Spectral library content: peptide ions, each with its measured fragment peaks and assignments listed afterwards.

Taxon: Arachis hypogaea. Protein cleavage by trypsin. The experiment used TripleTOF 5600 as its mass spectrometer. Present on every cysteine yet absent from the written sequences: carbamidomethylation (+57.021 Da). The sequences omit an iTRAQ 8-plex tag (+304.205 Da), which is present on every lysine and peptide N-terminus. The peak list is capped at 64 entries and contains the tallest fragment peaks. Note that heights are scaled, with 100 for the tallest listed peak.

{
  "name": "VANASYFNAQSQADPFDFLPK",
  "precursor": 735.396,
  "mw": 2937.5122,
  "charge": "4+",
  "mz": [136.070, 143.098, 145.094, 145.105, 147.104, 175.115, 186.084, 201.102, 201.178, 216.094, 217.131, 219.192, 221.190, 235.106, 255.080, 259.090, 262.116, 284.180, 305.208, 360.156, 379.291, 404.266, 404.280, 418.288, 451.317, 475.182, 475.314, 475.332, 479.237, 498.338, 513.186, 548.363, 548.375, 549.354, 582.349, 589.363, 592.354, 609.415, 622.369, 640.412, 660.404, 695.453, 729.420, 729.427, 747.435, 747.457, 849.492, 882.531, 892.494, 910.500, 910.541, 940.553, 941.589, 972.582, 996.513, 1057.590, 1058.620, 1171.600, 1214.695, 1242.664, 1242.671, 1370.715, 1457.763, 1457.778],
  "rel_int": [18, 5, 3, 5, 4, 5, 6, 4, 14, 5, 8, 16, 4, 4, 4, 8, 5, 4, 9, 33, 4, 11, 11, 4, 36, 5, 6, 4, 5, 14, 4, 17, 100, 6, 4, 11, 3, 3, 5, 3, 14, 3, 6, 10, 12, 5, 4, 3, 7, 17, 5, 4, 5, 5, 8, 6, 4, 5, 5, 9, 6, 3, 4, 3],
  "annotation": ["", "", "", "", "", "", "", "", "", "", "", "", "", "", "", "", "", "", "", "DPF internal", "", "", "b1", "", "y1", "DPFD internal", "b2", "", "", "", "", "", "y2", "", "", "b3", "", "", "", "", "b4", "", "b5-H2O", "", "b5", "", "", "", "b6-H2O", "b6", "", "", "", "", "", "", "", "b8", "", "b9", "", "b10", "b11", ""]
}
Match probability: 0.99

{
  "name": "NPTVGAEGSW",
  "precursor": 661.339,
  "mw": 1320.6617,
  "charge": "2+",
  "mz": [129.061, 132.076, 141.090, 143.097, 146.056, 147.103, 159.087, 160.085, 181.095, 187.066, 188.067, 201.083, 201.178, 205.094, 219.191, 258.107, 274.116, 292.126, 305.211, 331.137, 391.258, 402.166, 418.257, 419.254, 442.167, 477.292, 478.189, 516.313, 555.284, 573.335, 588.245, 589.353, 599.328, 599.339, 599.354, 606.254, 612.303, 617.345, 617.370, 652.341, 672.401, 688.430, 698.408, 698.423, 705.324, 716.421, 716.451, 773.431, 773.445, 773.474, 816.487, 844.455, 844.494, 903.415, 903.452, 973.491, 973.535, 973.566, 974.518, 1030.546, 1030.583, 1099.566, 1117.586, 1117.629],
  "rel_int": [4, 3, 3, 6, 6, 4, 15, 3, 4, 3, 68, 4, 6, 41, 6, 4, 6, 27, 6, 8, 10, 3, 3, 100, 3, 3, 4, 5, 5, 3, 3, 3, 11, 6, 7, 3, 3, 14, 10, 4, 3, 4, 6, 6, 3, 29, 7, 17, 9, 12, 5, 8, 24, 4, 4, 3, 11, 4, 5, 11, 5, 4, 14, 3],
  "annotation": ["", "", "", "", "", "", "", "", "", "", "", "", "", "y1", "", "GAE internal", "y2-H2O", "y2", "intact tag", "y3-H2O", "a1", "", "", "b1", "", "", "y4", "b2", "", "", "y6-H2O", "a3", "", "b3-H2O", "", "y6", "", "b3", "", "p-H2O++", "", "a4", "b4-H2O", "", "y7", "b4", "", "", "b5", "", "a6", "", "b6", "y9", "", "", "b7", "", "", "b8", "", "b9-H2O", "b9", ""]
}
Match probability: 0.99

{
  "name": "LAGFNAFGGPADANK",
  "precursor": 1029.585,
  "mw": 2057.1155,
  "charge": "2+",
  "mz": [141.093, 143.096, 145.097, 147.104, 161.107, 163.105, 175.116, 201.180, 203.178, 219.189, 221.192, 259.093, 304.216, 304.234, 305.204, 305.225, 369.204, 376.279, 404.271, 404.284, 404.298, 418.299, 447.277, 451.323, 475.327, 489.330, 539.352, 546.349, 565.372, 567.341, 567.355, 567.362, 636.412, 644.361, 665.437, 686.438, 693.437, 714.426, 751.437, 807.451, 807.490, 808.464, 829.408, 829.458, 878.513, 901.468, 901.499, 901.989, 919.542, 962.541, 997.589, 1020.563, 1021.044, 1021.589, 1025.569, 1025.596, 1033.577, 1037.604, 1082.616, 1108.619, 1181.680, 1365.747, 1422.750, 2058.155],
  "rel_int": [4, 4, 4, 5, 2, 3, 2, 8, 2, 4, 2, 2, 2, 2, 8, 2, 2, 3, 22, 5, 4, 8, 2, 6, 2, 6, 2, 3, 2, 7, 2, 2, 6, 2, 3, 3, 5, 5, 2, 2, 3, 2, 2, 10, 5, 4, 2, 2, 2, 2, 3, 2, 3, 4, 3, 2, 4, 3, 2, 2, 2, 2, 2, 100],
  "annotation": ["", "", "", "", "", "", "", "", "", "", "", "", "", "", "", "", "", "", "", "", "", "b1", "", "y1", "", "b2", "", "b3", "y2", "", "", "", "y3", "", "a4", "", "b4", "", "y4", "b5", "", "", "", "", "b6", "", "y6-H2O", "", "y6", "", "a7", "p-H2O++", "p-NH3++", "", "b7", "", "y8", "", "b8", "", "", "y11", "b12", "p"]
}
Match probability: 0.99